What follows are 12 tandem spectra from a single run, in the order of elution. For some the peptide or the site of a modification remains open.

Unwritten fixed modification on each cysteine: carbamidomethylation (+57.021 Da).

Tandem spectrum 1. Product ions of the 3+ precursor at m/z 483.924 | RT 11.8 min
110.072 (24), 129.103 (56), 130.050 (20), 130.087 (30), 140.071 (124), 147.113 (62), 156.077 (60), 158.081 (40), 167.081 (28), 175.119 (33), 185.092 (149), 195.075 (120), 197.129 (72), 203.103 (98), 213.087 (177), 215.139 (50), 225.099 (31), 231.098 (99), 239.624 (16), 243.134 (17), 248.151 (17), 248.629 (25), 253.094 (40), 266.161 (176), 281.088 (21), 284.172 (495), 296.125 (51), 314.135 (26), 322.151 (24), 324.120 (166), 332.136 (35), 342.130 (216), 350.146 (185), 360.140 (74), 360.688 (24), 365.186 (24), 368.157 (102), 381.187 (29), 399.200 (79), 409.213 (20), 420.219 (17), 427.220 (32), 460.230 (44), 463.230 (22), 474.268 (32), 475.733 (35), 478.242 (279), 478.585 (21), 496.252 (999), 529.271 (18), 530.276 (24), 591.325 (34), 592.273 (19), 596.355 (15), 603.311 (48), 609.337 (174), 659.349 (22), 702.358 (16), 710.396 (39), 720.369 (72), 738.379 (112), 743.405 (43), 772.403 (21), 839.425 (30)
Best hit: RPAASLNHEEVAR, probability 90%
Chemical formula: C60H100N22O20; Precursor neutral mass: 1448.750 Da
Assigned peaks: 110.072 is H immonium; 175.119 is y1; 474.268 is y4; 596.355 is b6; 603.311 is y5; 710.396 is b7
Probably co-isolated: ETEIPDHK, charge 2, m/z 484.74; its peaks: 147.113 is y1; 231.098 is b2; 284.172 is y2; 360.140 is b3; 399.200 is y3; 496.252 is y4; 609.337 is y5; 738.379 is y6; 839.425 is y7

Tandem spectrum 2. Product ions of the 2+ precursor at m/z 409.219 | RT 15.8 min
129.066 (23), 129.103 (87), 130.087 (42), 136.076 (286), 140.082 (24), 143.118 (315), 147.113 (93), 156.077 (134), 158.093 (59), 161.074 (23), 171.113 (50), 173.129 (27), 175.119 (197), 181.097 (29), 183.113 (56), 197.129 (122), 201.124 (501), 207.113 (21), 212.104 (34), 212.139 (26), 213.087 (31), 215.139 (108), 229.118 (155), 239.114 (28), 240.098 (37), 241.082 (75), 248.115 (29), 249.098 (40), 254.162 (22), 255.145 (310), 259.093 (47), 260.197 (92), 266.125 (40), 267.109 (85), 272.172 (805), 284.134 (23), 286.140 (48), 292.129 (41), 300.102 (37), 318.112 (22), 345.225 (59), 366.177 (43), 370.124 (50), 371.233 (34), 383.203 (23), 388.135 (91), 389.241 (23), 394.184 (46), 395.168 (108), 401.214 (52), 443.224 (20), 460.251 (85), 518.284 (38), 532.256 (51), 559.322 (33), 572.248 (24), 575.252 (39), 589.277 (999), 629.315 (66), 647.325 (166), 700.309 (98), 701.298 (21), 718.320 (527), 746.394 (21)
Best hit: AVEEEIK, probability 90%
Chemical formula: C35H60N8O14; Precursor neutral mass: 816.423 Da
Assigned peaks: 129.103 is y1-H2O; 130.087 is y1-NH3; 143.118 is a2; 147.113 is y1; 171.113 is b2; 260.197 is y2; 371.233 is y3-H2O; 389.241 is y3; 518.284 is y4; 629.315 is y5-H2O; 647.325 is y5; 746.394 is y6
Probably co-isolated: VEGMEPR, charge 2, m/z 409.20; its peaks: 175.119 is y1; 229.118 is b2; 272.172 is y2; 286.140 is b3; 401.214 is y3; 532.256 is y4; 589.277 is y5; 718.320 is y6

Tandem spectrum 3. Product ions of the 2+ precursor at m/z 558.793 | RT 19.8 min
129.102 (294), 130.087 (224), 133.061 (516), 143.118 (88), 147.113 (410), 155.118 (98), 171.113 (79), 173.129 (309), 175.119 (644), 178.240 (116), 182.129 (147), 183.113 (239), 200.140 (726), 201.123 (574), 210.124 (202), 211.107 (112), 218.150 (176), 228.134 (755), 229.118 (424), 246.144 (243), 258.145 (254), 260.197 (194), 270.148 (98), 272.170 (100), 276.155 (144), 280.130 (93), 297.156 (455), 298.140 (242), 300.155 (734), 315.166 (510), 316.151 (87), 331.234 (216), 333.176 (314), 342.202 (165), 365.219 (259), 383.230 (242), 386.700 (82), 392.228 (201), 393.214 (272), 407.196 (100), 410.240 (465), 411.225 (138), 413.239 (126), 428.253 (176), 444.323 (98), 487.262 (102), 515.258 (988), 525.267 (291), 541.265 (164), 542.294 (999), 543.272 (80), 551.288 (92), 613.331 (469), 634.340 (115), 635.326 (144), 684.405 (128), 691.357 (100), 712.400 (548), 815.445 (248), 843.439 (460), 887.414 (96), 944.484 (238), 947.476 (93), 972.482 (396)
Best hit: GIGAQSSIGGGGR, probability 45% / LTGITEPEEK, probability 15% / something unlisted, probability 40%
Different peptides fit this precursor.
Precursor neutral mass: 1115.571 Da
Assigned peaks for the leading candidate: 143.118 is a2; 171.113 is b2; 175.119 is y1; 200.140 is a3; 210.124 is b3-H2O; 228.134 is b3

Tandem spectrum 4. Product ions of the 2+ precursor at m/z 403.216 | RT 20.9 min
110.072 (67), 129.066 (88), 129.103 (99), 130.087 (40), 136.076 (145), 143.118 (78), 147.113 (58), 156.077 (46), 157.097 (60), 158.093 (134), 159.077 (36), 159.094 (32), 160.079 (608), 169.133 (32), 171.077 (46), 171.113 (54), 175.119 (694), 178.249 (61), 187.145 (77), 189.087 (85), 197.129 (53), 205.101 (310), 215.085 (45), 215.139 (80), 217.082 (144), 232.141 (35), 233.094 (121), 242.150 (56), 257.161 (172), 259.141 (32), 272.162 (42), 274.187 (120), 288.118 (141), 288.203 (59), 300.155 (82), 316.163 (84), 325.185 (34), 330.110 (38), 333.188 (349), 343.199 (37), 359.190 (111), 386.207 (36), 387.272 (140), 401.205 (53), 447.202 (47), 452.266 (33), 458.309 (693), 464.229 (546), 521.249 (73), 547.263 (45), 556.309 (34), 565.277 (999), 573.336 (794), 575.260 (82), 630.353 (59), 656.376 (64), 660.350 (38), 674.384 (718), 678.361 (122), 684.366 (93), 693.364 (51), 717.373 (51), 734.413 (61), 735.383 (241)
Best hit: MTDAIVR, probability 99%
Chemical formula: C33H60N10O11S; Precursor neutral mass: 804.417 Da
Assigned peaks: 158.093 is y1-NH3; 159.094 is y1-NH3 isotope; 175.119 is y1; 189.087 is TD-CO internal; 205.101 is a2; 215.085 is b2-H2O; 217.082 is TD internal; 233.094 is b2; 257.161 is y2-NH3; 274.187 is y2; 288.118 is TDA internal; 300.155 is DAI internal; 330.110 is b3-H2O; 387.272 is y3; 401.205 is TDAI internal; 458.309 is y4; 556.309 is y5-NH3; 573.336 is y5; 656.376 is y6-H2O; 674.384 is y6

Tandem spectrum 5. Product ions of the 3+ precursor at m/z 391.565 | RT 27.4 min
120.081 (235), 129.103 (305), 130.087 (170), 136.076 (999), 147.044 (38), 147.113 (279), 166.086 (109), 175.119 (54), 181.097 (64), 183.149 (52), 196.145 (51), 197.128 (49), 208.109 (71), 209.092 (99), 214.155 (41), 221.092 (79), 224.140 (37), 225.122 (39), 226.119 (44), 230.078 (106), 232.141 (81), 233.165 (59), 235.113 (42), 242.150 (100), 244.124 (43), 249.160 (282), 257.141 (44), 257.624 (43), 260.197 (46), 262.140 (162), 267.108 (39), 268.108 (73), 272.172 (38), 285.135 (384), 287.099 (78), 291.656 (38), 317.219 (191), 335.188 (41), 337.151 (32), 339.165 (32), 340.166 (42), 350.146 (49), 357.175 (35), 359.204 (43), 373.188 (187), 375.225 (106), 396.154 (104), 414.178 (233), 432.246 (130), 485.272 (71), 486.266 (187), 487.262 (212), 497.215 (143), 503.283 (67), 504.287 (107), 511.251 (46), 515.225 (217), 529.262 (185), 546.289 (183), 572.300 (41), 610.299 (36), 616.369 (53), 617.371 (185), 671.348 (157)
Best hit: IFIKPVQDGR, probability 60% / something unlisted, probability 40%
Precursor neutral mass: 1171.673 Da
Assigned peaks: 120.081 is F immonium; 175.119 is y1; 232.141 is y2; 233.165 is a2; 671.348 is y6
Probably co-isolated: FHETLNDGLK, charge 3, m/z 391.87; its peaks: 147.113 is y1; 260.197 is y2; 285.135 is b2; 317.219 is y3; 414.178 is b3; 432.246 is y4; 515.225 is b4; 546.289 is y5

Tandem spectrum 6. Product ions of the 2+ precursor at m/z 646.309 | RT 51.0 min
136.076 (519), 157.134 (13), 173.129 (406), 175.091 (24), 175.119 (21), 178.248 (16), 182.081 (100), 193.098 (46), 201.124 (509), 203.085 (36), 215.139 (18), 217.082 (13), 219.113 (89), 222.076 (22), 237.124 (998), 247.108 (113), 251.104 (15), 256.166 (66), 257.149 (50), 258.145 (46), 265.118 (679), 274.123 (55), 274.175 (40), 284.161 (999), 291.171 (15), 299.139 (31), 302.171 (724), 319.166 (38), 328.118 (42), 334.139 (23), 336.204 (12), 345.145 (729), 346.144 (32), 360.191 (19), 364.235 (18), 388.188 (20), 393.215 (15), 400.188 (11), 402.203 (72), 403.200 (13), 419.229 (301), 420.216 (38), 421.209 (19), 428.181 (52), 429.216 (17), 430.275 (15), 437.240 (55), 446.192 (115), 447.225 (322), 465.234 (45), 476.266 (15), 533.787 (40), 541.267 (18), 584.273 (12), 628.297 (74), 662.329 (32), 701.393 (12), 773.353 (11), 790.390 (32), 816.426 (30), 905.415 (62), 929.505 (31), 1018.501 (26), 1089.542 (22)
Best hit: MAALDQGEAMVR, probability 90%
Chemical formula: C52H90N16O18S2; Precursor neutral mass: 1290.603 Da
Assigned peaks: 175.091 is a2; 175.119 is y1; 203.085 is b2; 274.123 is b3; 476.266 is y4; 662.329 is y6; 790.390 is y7; 905.415 is y8; 1018.501 is y9; 1089.542 is y10

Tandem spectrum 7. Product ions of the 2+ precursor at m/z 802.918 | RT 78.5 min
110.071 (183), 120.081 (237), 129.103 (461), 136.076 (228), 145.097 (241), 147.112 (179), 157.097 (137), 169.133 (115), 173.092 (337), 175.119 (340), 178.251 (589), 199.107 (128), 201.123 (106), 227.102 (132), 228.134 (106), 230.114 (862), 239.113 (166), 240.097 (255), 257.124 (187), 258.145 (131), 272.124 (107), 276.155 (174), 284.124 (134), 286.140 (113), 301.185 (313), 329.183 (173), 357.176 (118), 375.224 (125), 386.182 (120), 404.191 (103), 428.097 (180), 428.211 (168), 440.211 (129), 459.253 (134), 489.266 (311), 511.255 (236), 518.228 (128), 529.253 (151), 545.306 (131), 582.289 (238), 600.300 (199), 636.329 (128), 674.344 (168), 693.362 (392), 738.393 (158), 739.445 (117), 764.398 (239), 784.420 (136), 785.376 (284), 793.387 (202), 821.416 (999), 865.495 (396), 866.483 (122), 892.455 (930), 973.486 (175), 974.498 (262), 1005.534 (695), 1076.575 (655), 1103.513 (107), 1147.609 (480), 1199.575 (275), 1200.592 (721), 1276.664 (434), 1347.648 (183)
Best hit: TAGVEAALAGAGFNVEK, probability 99%
Chemical formula: C70H113N19O24; Source protein: LUD domain-containing protein (Moth_2306, Q2RG46); Precursor neutral mass: 1603.821 Da
Assigned peaks: 120.081 is F immonium; 129.103 is y1-H2O; 145.097 is a2; 147.112 is y1; 157.097 is GV internal; 173.092 is b2; 228.134 is AGV internal; 230.114 is b3; 257.124 is AGAG internal; 258.145 is y2-H2O; 272.124 is EAA internal; 276.155 is y2; 286.140 is GVE internal; 301.185 is a4; 329.183 is b4; 357.176 is AGVE internal; 375.224 is y3; 440.211 is b5-H2O; 489.266 is y4; 511.255 is b6-H2O; 582.289 is b7-H2O; 600.300 is b7; 636.329 is y5; 693.362 is y6; 764.398 is y7; 784.420 is b9; 821.416 is y8; 892.455 is y9; 1005.534 is y10; 1076.575 is y11; 1147.609 is y12; 1276.664 is y13

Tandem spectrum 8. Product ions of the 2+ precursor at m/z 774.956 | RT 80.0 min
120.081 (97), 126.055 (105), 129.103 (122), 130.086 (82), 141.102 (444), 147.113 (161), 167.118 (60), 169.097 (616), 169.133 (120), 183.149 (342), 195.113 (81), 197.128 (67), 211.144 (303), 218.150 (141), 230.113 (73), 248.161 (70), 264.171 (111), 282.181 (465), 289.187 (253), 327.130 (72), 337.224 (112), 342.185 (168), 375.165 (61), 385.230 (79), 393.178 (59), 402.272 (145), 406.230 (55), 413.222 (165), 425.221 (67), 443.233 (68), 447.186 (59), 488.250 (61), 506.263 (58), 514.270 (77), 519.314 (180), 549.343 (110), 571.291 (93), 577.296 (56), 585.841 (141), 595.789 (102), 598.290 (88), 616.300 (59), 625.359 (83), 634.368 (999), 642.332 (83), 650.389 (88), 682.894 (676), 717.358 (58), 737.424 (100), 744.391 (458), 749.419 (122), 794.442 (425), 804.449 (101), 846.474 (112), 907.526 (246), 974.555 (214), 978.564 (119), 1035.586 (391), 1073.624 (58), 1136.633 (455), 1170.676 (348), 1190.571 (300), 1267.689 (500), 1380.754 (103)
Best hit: LAPPPVGLAVDLGTTK, probability 99%
Chemical formula: C71H121N17O21; Precursor neutral mass: 1547.897 Da
Assigned peaks: 129.103 is y1-H2O; 130.086 is y1-NH3; 147.113 is y1; 167.118 is b2-H2O; 248.161 is y2; 264.171 is b3-H2O; 282.181 is b3; 406.230 is y4; 519.314 is y5; 585.841 is y12^2+; 625.359 is y13-H2O^2+; 634.368 is y13^2+; 682.894 is y14^2+; 804.449 is y8; 974.555 is y10; 1073.624 is y11; 1170.676 is y12
Probably co-isolated: APIMTGALGSTFIAAK, charge 2, m/z 774.93; its peaks: 169.097 is b2; 218.150 is y2; 289.187 is y3; 402.272 is y4; 413.222 is b4; 514.270 is b5; 549.343 is y5; 571.291 is b6; 642.332 is b7; 650.389 is y6; 737.424 is y7; 794.442 is y8; 907.526 is y9; 978.564 is y10; 1035.586 is y11; 1136.633 is y12; 1380.754 is y14

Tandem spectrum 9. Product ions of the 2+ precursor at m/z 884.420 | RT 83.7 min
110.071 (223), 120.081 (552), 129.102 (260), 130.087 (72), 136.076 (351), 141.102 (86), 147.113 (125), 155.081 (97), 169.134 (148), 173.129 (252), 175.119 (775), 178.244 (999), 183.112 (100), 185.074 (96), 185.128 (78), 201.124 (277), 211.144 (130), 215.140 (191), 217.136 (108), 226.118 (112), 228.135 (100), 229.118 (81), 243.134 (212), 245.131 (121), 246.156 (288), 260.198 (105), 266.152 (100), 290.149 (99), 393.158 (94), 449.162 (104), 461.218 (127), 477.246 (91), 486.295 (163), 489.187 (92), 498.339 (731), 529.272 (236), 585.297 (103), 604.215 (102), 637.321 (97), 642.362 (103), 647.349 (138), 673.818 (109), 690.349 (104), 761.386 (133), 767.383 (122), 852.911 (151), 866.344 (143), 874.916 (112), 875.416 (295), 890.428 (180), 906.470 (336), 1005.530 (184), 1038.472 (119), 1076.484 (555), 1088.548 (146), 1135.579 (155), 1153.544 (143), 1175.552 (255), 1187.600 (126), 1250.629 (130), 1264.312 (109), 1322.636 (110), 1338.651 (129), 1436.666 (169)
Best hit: SLMNFVGEEADRELAS, probability 90%
Chemical formula: C74H118N20O28S; Precursor neutral mass: 1766.825 Da
Assigned peaks: 120.081 is F immonium; 173.129 is a2; 183.112 is b2-H2O; 201.124 is b2; 393.158 is MNF internal; 690.349 is y6; 761.386 is y7; 875.416 is p-H2O^2+; 890.428 is y8; 1076.484 is y10; 1175.552 is y11; 1322.636 is y12; 1436.666 is y13

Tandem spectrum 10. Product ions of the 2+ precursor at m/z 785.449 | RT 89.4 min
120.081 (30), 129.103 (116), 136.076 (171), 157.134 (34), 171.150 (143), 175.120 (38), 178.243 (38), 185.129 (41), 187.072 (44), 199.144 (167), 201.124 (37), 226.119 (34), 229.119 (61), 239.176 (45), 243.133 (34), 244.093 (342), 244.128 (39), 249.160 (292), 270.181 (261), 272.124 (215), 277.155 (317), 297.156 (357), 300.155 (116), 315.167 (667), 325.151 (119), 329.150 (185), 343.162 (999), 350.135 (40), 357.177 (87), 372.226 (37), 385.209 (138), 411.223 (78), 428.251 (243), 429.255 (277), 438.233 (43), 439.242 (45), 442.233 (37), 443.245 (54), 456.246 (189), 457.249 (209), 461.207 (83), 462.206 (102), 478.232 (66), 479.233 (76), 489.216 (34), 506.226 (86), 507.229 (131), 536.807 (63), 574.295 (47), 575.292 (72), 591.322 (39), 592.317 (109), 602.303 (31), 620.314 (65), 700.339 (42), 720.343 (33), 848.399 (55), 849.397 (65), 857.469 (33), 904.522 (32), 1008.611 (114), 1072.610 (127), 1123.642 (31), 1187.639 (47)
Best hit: VVALDPAAEM(+15.99)LAILK, probability 90%
Chemical formula: C71H124N16O21S; Precursor neutral mass: 1568.883 Da
Assigned peaks: 129.103 is y1-H2O; 171.150 is a2; 199.144 is b2; 270.181 is b3; 536.807 is y10^2+; 904.522 is y8; 1008.611 is y10-CH4SO; 1072.610 is y10; 1123.642 is y11-CH4SO; 1187.639 is y11

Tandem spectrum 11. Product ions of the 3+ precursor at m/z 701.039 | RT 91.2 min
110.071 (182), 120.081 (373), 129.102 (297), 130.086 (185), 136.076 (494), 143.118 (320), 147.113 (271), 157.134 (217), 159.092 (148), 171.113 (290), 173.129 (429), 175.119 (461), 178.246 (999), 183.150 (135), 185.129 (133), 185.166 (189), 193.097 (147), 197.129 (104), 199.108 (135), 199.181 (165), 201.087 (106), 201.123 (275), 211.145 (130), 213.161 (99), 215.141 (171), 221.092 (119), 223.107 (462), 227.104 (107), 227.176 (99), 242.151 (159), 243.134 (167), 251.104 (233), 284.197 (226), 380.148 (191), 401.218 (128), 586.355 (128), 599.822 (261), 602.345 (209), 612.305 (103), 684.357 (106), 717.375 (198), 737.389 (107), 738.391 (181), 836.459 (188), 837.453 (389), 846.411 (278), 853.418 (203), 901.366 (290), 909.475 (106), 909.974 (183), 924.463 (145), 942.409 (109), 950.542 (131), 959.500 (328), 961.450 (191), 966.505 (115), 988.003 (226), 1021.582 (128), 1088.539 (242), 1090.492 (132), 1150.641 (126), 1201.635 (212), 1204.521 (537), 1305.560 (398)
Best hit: GILIGISHGETVSPLMDSFK, probability 60% / something unlisted, probability 40%
Precursor neutral mass: 2100.095 Da
Assigned peaks: 110.071 is H immonium; 120.081 is F immonium; 129.102 is y1-H2O; 130.086 is y1-NH3; 143.118 is a2; 147.113 is y1; 171.113 is b2; 284.197 is b3; 909.475 is y17^2+; 909.974 is y17^2+ isotope; 924.463 is y8

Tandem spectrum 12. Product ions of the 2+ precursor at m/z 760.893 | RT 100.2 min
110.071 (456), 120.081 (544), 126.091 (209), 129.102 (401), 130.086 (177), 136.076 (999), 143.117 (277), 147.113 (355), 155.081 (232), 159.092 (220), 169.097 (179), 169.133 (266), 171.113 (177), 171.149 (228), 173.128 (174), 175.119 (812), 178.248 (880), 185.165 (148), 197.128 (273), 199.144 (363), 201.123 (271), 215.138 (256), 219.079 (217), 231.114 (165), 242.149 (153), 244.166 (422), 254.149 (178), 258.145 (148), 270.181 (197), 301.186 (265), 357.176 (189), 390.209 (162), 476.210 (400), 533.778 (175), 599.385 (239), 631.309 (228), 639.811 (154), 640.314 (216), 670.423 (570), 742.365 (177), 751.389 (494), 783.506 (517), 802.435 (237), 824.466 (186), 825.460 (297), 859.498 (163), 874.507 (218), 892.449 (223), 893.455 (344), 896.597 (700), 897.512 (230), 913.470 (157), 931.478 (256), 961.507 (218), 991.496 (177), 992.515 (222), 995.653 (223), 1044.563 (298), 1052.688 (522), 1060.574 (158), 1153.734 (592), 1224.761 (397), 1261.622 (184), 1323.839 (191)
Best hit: AM(+15.99)ELVAELM(+15.99)AIAAR, probability 90%
Chemical formula: C64H113N17O21S2; Precursor neutral mass: 1519.771 Da
Assigned peaks: 155.081 is b2-CH4SO; 175.119 is y1; 219.079 is b2; 631.309 is b6; 897.512 is y9-CH4SO; 961.507 is y9; 1060.574 is y10
Probably co-isolated: VVVATGVLIAPLLTR, charge 2, m/z 761.49; its peaks: 199.144 is b2; 599.385 is y5; 670.423 is y6; 783.506 is y7; 995.653 is y9; 1224.761 is y12

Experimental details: The analysed material came from Moorella thermoacetica ATCC 39073. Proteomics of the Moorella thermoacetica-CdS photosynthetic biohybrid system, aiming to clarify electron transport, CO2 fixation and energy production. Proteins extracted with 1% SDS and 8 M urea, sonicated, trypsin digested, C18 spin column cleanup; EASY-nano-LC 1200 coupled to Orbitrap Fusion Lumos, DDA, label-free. Proteins were subjected to digestion with trypsin. Instrument: Orbitrap Fusion Lumos, HCD.